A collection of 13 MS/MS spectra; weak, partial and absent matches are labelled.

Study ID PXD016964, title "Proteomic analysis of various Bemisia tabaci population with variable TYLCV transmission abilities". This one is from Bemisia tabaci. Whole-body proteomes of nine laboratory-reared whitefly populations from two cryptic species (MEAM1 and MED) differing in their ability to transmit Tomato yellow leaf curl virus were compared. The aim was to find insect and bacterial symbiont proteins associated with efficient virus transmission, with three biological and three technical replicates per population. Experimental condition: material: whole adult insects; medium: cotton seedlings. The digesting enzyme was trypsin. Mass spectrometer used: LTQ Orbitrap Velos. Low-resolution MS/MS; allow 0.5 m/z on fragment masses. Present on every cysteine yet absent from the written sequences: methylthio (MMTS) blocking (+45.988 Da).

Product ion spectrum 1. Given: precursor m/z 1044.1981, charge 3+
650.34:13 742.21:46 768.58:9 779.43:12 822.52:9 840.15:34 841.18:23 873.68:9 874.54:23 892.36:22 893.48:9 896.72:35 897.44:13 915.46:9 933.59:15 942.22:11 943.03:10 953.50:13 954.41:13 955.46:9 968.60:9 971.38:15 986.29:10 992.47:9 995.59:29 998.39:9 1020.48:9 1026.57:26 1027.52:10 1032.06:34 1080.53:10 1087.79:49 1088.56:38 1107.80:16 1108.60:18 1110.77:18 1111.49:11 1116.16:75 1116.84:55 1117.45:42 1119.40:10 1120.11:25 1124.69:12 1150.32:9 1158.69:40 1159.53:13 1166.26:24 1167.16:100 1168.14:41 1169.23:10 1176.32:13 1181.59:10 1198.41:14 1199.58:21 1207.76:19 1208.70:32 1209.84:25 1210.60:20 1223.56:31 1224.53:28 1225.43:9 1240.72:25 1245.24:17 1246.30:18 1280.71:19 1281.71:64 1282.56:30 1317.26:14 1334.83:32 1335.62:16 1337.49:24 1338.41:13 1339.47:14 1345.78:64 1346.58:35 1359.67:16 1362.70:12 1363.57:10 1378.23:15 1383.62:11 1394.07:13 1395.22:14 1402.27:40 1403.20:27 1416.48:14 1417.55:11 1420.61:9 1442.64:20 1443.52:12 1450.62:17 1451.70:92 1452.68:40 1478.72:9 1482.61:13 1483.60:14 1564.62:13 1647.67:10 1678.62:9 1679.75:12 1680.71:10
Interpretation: GVAVLGAFVTETTHPNPVFNSVIEGMSEAR picked at isotope +1
Reliability: 0.99
Modified residues: none; Monoisotopic mass: 3128.5601 Da; Matched intensity: 30%
Labelled peaks:
y6	650.34
y7	779.43
y8	892.36
y8 M+1	893.48
b10-H2O or y25 3+	897.44
b10	915.46
b20 2+ or b11-H2O	1026.57
y21 2+	1158.69
b23-H2O 2+	1167.16
b23 2+	1176.32
b24 2+	1240.72
y23 2+	1281.71
y24 2+	1317.26
b26 2+	1334.83
y12	1339.47
y25 2+	1345.78
b27 2+	1378.23
b14	1383.62
y26 2+	1402.27
b28 2+ or y27-H2O 2+	1442.64
y27 2+	1451.70

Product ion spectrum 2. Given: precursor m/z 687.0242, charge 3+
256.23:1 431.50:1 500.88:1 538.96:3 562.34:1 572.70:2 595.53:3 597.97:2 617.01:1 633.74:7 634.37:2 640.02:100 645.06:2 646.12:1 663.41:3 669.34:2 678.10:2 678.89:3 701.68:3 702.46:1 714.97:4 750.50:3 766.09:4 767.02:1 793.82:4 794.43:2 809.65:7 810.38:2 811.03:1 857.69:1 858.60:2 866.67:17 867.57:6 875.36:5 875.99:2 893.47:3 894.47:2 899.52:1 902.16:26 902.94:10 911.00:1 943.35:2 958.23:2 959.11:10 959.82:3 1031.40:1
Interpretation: AAIANSEIVIGHVNEHMPR picked at isotope +1
Reliability: 0.70
Close rivals: AAIAN(+0.98)SEIVIGHVNEHMPR (0.15); AAIANSEIVIGHVN(+0.98)EHMPR (0.10)
A deamidated peptide is hard to tell from a heavier isotope of the unmodified one.
Labelled peaks, taking the likeliest candidate:
y9 2+	538.96
y10 2+	595.53
y12 2+	701.68
y13 2+	766.09
y14 2+	809.65
y15 2+	866.67
y16 2+	902.16

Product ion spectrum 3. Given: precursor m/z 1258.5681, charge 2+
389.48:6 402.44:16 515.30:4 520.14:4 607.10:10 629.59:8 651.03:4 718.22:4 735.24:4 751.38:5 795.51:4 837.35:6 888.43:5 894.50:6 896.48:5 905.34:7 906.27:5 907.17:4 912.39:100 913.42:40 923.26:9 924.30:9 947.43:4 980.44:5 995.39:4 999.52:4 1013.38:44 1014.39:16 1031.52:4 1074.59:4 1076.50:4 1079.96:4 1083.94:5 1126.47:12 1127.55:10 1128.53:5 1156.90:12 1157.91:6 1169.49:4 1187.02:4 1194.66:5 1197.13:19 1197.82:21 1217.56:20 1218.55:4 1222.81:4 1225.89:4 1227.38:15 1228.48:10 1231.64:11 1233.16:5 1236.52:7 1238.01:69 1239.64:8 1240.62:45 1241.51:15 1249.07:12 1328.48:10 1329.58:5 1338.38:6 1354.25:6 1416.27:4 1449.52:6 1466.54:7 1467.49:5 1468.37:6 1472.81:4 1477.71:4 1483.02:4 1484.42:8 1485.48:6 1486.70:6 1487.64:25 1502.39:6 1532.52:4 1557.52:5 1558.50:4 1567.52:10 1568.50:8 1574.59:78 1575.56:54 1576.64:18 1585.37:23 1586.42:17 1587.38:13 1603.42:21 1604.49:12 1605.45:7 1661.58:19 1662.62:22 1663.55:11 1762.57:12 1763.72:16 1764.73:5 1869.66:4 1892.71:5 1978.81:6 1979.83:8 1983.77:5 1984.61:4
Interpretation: QGYGMSETSPCTTLTPWNLPASK picked at isotope +1
Reliability: 0.90
Close rivals: QGYGMSETSPCTTLTPWN(+0.98)LPASK (0.10)
A deamidated peptide is hard to tell from a heavier isotope of the unmodified one.
Modified residues: only the fixed ones; Monoisotopic mass: 2514.1229 Da; Matched intensity: 50%
Labelled peaks, taking the likeliest candidate:
y5	515.30
b5-NH3	520.14
b6-NH3	607.10
b7-H2O	735.24
y8	912.39
y8 M+1	913.42
b9-H2O	923.26
y9-H2O	995.39
y9	1013.38
y9 M+1	1014.39
y20 2+	1083.94
y10	1126.47
y10 M+1	1127.55
y11	1227.38
y11 M+1	1228.48
parent-H2O 2+	1249.07
y12	1328.48
y12 M+1	1329.58
y13	1477.71
b14-H2O	1484.42
b14	1502.39
y14-NH3	1557.52
y14-NH3 M+1	1558.50
y14	1574.59
y14 M+1	1575.56
b15-H2O	1585.37
b15	1603.42
b15 M+1	1604.49
y15	1661.58
y15 M+1	1662.62
y16	1762.57
b17-NH3	1869.66
y18	1978.81
y18 M+1	1979.83

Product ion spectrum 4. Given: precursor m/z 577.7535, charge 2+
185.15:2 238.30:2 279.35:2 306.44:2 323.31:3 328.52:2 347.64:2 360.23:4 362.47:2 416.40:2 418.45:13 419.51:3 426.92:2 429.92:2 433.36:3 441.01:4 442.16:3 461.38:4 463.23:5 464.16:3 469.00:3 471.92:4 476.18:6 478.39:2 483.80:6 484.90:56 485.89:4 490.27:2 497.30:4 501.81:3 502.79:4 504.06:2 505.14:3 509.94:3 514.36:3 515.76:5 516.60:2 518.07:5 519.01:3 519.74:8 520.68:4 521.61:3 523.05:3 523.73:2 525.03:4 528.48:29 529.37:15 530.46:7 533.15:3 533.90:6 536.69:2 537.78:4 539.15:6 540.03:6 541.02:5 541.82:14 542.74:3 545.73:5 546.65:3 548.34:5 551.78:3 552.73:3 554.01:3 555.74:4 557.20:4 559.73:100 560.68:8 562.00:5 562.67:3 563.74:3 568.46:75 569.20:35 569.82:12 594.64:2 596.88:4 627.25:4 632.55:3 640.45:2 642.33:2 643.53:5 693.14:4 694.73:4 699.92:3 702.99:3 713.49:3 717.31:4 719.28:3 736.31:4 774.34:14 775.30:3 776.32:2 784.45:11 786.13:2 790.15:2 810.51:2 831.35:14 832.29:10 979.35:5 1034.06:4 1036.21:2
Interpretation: ANHGGPSDQDR picked at isotope +1
Reliability: 0.99
Modified residues: none; Monoisotopic mass: 1152.4908 Da; Matched intensity: 33%
Labelled peaks:
y9 2+	484.90
y4	533.15
y10 2+	541.82
parent-H2O 2+	568.46
parent-NH3 2+	569.20
y6	717.31
b8-NH3	719.28
b8	736.31
y7	774.34
y7 M+1	775.30
y8	831.35
b10	979.35

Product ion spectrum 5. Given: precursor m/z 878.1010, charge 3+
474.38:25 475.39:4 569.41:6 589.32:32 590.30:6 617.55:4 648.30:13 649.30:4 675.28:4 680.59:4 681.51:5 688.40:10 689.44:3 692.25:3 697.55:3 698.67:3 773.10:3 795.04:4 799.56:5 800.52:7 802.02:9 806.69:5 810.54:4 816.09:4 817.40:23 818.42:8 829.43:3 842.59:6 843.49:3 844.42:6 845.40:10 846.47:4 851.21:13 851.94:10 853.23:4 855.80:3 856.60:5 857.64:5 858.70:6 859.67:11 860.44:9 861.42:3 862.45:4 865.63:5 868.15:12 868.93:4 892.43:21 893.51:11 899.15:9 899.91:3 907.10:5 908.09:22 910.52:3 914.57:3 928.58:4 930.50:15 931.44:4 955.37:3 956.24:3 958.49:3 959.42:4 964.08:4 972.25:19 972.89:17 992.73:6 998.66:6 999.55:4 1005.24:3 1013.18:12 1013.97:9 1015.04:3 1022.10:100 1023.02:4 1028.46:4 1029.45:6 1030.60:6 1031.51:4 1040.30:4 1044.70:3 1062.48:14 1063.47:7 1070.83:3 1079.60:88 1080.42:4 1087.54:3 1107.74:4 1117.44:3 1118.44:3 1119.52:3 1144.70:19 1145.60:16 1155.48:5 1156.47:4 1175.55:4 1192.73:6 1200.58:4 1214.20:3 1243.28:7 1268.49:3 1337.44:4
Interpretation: RDNYVPDVSALEQDVIEVDPETK picked at isotope +1
Reliability: 0.99
Modified residues: none; Monoisotopic mass: 2630.2712 Da; Matched intensity: 51%
Labelled peaks:
y4	474.38
y4 M+1	475.39
y5	589.32
y5 M+1	590.30
b5	648.30
b5 M+1	649.30
y6	688.40
y6 M+1	689.44
b14 2+	802.02
y7	817.40
y7 M+1	818.42
b16-H2O 2+	899.15
b16 2+	908.09
y8	930.50
y8 M+1	931.44
b8	959.42
b17 2+	972.89
b18-H2O 2+	1013.18
b18 2+	1022.10
b19 2+	1079.60
y10	1144.70
y10 M+1	1145.60

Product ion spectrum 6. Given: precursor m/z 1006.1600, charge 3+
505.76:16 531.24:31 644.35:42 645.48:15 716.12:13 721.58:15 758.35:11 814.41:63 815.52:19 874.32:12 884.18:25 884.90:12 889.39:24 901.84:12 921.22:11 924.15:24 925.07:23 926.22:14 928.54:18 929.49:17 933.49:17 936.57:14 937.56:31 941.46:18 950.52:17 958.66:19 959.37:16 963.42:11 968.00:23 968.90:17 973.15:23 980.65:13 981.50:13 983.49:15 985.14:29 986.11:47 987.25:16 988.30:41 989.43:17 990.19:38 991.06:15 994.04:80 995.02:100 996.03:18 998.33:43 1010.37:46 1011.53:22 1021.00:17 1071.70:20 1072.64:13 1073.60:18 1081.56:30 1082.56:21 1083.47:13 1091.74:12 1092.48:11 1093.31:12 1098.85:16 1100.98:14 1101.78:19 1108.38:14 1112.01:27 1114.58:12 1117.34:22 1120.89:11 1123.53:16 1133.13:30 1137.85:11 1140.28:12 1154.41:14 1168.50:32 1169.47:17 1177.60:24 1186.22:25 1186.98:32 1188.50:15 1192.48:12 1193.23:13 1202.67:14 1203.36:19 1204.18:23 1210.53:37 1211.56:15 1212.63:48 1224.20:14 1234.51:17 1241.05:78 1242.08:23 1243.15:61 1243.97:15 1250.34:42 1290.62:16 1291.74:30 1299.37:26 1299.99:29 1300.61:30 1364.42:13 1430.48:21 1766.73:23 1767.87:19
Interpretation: DHAEDYSAVESLLSNDTSAPVGLIINER picked at isotope +1
Reliability: 0.80
Close rivals: DHAEDYSAVESLLSN(+0.98)DTSAPVGLIINER (0.15)
A deamidated peptide is hard to tell from a heavier isotope of the unmodified one.
Labelled peaks, taking the likeliest candidate:
y9 2+	505.76
y4	531.24
y5	644.35
y5 M+1	645.48
y7	814.41
y7 M+1	815.52
b16 2+	874.32
b18 2+	968.00
b9	988.30
b9 M+1	989.43
y9	1010.37
y9 M+1	1011.53
y10	1081.56
y10 M+1	1082.56
b10	1117.34
y11	1168.50
y11 M+1	1169.47
b23-H2O 2+	1177.60
b23 2+	1186.98
b24 2+	1243.15
b13	1430.48

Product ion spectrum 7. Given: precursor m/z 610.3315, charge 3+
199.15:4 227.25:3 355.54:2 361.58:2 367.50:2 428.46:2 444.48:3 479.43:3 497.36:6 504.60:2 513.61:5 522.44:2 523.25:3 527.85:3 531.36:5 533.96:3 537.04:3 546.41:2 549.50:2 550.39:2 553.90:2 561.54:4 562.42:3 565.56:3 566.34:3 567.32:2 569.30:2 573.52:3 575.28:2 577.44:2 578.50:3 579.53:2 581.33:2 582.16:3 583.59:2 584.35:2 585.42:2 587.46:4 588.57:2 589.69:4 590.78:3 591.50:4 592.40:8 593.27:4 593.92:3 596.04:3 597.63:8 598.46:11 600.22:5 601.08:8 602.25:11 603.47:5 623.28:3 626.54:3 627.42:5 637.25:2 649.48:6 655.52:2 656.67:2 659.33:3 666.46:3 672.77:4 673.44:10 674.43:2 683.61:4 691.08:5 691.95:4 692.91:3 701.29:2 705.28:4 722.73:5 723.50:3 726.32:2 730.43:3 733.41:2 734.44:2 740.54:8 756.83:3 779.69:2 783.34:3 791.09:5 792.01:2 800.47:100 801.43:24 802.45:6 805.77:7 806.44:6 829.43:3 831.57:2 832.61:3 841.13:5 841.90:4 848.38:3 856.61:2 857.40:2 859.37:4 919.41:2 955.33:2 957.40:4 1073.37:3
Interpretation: QAAIISAQGDAEAASLLAK picked at isotope +1
Reliability: 0.99
Modified residues: none; Monoisotopic mass: 1826.9738 Da; Matched intensity: 7%
Labelled peaks:
b5	497.36
y5	531.36
y6	602.25
y7	673.44
y7 M+1	674.43

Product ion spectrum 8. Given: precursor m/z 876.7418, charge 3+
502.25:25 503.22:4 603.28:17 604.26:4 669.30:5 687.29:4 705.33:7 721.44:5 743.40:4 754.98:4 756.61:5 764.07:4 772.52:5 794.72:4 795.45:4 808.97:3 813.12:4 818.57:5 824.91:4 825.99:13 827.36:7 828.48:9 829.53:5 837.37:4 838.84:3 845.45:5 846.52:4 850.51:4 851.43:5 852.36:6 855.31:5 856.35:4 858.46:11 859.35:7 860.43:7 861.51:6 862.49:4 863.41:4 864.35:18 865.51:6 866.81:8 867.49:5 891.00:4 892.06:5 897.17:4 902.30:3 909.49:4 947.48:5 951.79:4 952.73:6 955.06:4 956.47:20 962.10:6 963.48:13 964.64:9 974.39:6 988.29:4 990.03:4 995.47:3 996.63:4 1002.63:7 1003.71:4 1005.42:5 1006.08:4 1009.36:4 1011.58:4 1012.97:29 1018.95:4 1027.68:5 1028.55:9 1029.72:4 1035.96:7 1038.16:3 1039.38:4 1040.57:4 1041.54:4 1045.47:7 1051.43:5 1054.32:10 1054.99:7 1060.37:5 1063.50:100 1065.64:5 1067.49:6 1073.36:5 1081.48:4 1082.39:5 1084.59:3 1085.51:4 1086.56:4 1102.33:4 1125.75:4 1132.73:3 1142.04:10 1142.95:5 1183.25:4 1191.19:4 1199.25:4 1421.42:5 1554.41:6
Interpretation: ASDSSGTVSSCTAQLIVEELTPEEK picked at isotope +1
Reliability: 0.90
Modified residues: only the fixed ones; Monoisotopic mass: 2626.1990 Da; Matched intensity: 36%
Labelled peaks:
y4	502.25
y4 M+1	503.22
y5	603.28
y5 M+1	604.26
b8	705.33
y7-NH3	828.48
y7-NH3 M+1	829.53
y7	845.45
b19 2+ or y8-H2O	956.47
y8	974.39
b20 2+	1012.97
b11	1028.55
b11 M+1	1029.72
b21 2+	1063.50

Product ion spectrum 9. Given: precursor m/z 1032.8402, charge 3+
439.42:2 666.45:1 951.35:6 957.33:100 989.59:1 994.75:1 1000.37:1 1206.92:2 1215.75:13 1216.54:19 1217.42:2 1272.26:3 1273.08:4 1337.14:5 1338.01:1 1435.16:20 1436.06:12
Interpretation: NIPVELPETCGTCNIGGTPLPIHQSVSVK picked at isotope +1
Reliability: 0.35
Close rivals: NIPVELPETCGTCN(+0.98)IGGTPLPIHQSVSVK (0.25)
A deamidated peptide is hard to tell from a heavier isotope of the unmodified one.
Labelled peaks, taking the likeliest candidate:
b6	666.45
y27-NH3 3+	951.35
y23 2+	1215.75
b23-NH3 2+ or b23-H2O 2+	1216.54
y24 2+	1272.26
y27 2+	1435.16

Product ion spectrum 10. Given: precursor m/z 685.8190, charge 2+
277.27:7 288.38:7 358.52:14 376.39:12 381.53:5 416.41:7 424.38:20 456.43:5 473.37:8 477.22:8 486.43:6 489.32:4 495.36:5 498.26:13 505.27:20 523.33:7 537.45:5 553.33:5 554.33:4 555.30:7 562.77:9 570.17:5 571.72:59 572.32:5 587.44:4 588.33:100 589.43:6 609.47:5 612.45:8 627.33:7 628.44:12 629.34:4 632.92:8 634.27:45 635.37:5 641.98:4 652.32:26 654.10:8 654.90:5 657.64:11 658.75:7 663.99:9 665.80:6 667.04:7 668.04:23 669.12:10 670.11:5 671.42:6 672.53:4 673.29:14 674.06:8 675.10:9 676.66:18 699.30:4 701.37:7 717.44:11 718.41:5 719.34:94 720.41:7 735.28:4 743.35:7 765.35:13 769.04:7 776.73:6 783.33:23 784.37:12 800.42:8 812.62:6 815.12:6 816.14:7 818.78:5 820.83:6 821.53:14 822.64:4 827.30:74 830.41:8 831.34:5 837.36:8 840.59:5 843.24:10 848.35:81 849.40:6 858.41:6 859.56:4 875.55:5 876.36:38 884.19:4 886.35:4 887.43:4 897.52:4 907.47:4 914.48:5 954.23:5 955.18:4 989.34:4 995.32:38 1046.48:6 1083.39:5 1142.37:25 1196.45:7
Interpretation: EVFFEMN(+0.98)GQLR
Reliability: 0.95
Modified residues: deamidation on N7; Monoisotopic mass: 1369.6336 Da; Matched intensity: 49%
Labelled peaks:
y4	473.37
y8 2+	498.26
b4-H2O	505.27
b4	523.33
y9-H2O 2+	562.77
y9 2+	571.72
y5	588.33
y5 M+1	589.43
b5-H2O	634.27
b5-H2O M+1	635.37
b5	652.32
parent-H2O 2+	676.66
y6-H2O	701.37
y6	719.34
y6 M+1	720.41
b6-H2O	765.35
b6	783.33
b6 M+1	784.37
y7-H2O	830.41
y7	848.35
y7 M+1	849.40
y8	995.32
b9	1083.39
b10	1196.45

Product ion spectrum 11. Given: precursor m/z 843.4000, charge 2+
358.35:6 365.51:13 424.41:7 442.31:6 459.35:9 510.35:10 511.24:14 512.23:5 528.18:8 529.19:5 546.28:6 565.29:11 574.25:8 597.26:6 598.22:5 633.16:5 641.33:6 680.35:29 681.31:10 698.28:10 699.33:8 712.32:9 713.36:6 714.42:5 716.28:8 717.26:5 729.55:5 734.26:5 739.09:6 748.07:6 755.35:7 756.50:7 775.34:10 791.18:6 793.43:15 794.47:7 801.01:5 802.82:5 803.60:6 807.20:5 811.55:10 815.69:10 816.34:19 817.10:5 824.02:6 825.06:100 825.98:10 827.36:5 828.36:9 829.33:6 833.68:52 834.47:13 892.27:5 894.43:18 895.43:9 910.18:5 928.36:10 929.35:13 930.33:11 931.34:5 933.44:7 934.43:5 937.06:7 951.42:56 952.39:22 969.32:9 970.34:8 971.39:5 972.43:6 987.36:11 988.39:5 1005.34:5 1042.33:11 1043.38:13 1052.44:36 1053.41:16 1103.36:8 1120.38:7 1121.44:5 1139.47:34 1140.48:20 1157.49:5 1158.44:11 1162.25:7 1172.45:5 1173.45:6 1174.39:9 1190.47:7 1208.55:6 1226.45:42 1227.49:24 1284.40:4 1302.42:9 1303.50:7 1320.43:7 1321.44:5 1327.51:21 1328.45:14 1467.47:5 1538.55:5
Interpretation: GDNATSSTGTIDSIFAK picked at isotope +1
Reliability: 0.99
Modified residues: none; Monoisotopic mass: 1683.7952 Da; Matched intensity: 51%
Labelled peaks:
b5	459.35
b6-H2O	528.18
b6	546.28
y5	565.29
b7	633.16
y6	680.35
y6 M+1	681.31
b8-H2O	716.28
b8	734.26
y7-H2O	775.34
b9	791.18
y7	793.43
y7 M+1	794.47
parent-H2O 2+	833.68
b10	892.27
y8	894.43
y8 M+1	895.43
y9-H2O	933.44
y9	951.42
y9 M+1	952.39
b11-H2O	987.36
b11	1005.34
y10	1052.44
y10 M+1	1053.41
b12-NH3	1103.36
b12	1120.38
y11	1139.47
y11 M+1	1140.48
b13-NH3	1190.47
y12-H2O	1208.55
y12	1226.45
y12 M+1	1227.49
b14-H2O	1302.42
b14	1320.43
b14 M+1	1321.44
y13	1327.51
y13 M+1	1328.45
b15	1467.47
b16	1538.55

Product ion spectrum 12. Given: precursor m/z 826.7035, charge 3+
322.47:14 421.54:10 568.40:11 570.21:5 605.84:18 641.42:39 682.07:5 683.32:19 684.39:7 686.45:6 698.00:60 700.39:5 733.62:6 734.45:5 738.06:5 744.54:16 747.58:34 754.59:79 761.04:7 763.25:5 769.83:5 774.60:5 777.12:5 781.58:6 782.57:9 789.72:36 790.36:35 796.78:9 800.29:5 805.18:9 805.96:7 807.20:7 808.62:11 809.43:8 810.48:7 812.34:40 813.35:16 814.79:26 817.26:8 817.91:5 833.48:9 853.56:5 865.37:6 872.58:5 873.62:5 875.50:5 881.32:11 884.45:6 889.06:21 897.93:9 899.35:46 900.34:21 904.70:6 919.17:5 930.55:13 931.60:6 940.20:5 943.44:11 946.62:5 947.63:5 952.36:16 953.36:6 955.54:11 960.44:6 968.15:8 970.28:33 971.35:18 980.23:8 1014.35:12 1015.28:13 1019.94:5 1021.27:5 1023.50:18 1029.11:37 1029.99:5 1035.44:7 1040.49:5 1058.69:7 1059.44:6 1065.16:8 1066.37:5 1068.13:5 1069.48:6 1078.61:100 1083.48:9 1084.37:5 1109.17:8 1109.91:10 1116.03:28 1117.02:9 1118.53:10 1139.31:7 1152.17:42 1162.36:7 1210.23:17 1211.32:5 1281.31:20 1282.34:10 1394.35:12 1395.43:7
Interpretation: LQCCPTSDGAAAAILASEDFVFR picked at isotope +1
Reliability: 0.99
Modified residues: only the fixed ones; Monoisotopic mass: 2476.0895 Da; Matched intensity: 61%
Labelled peaks:
y4	568.40
b11 2+	570.21
b12 2+	605.84
b13 2+	641.42
y5	683.32
y5 M+1	684.39
b14 2+	698.00
b6	738.06
b15 2+	754.59
b16 2+	789.72
b7-H2O	807.20
y6	812.34
y6 M+1	813.35
b17 2+	833.48
y7-H2O	881.32
b18-H2O 2+	889.06
b18 2+	897.93
y7	899.35
y7 M+1	900.34
b8	940.20
y8-H2O	952.36
b19 2+	955.54
y8	970.28
y8 M+1	971.35
b9-NH3	980.23
b20 2+	1029.11
b10	1068.13
b21 2+	1078.61
y9	1083.48
y9 M+1	1084.37
y21 2+	1118.53
b11	1139.31
b22 2+	1152.17
b12	1210.23
b12 M+1	1211.32
b13	1281.31
b13 M+1	1282.34
b14	1394.35
b14 M+1	1395.43

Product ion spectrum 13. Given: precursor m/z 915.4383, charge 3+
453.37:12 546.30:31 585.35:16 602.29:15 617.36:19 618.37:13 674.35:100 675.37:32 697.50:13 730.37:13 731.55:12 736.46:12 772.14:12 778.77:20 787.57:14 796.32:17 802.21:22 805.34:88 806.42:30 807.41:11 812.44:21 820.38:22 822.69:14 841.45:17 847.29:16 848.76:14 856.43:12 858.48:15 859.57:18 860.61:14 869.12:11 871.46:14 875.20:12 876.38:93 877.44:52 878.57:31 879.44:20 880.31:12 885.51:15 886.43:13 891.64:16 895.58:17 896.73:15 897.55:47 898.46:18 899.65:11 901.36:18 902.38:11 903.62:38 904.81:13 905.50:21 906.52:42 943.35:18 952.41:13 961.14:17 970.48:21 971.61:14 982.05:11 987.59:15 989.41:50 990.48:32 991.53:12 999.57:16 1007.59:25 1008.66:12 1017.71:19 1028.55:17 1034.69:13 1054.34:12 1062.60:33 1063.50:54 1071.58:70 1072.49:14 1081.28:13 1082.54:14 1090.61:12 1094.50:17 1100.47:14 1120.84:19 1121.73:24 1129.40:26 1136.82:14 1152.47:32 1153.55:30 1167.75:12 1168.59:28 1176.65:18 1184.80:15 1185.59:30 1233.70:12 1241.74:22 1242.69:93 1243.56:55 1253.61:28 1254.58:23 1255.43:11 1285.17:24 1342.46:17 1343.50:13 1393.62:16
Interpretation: MKDQVQQELTASMTYLAMGAHFSR picked at isotope +1
Reliability: 0.99
Modified residues: none; Monoisotopic mass: 2742.2928 Da; Matched intensity: 41%
Labelled peaks:
y4	546.30
b5	602.29
y5	617.36
y6	674.35
y6 M+1	675.37
b6	730.37
y13 2+	736.46
y14 2+	772.14
b14 2+	796.32
y7	805.34
y7 M+1	806.42
b7	858.48
y8	876.38
y8 M+1	877.44
y17 2+	943.35
y9	989.41
y9 M+1	990.48
y18 2+	1007.59
y19 2+	1071.58
b9-H2O	1082.54
b9	1100.47
y10	1152.47
b22 2+	1241.74
y22 2+	1242.69
y11	1253.61
b23 2+	1285.17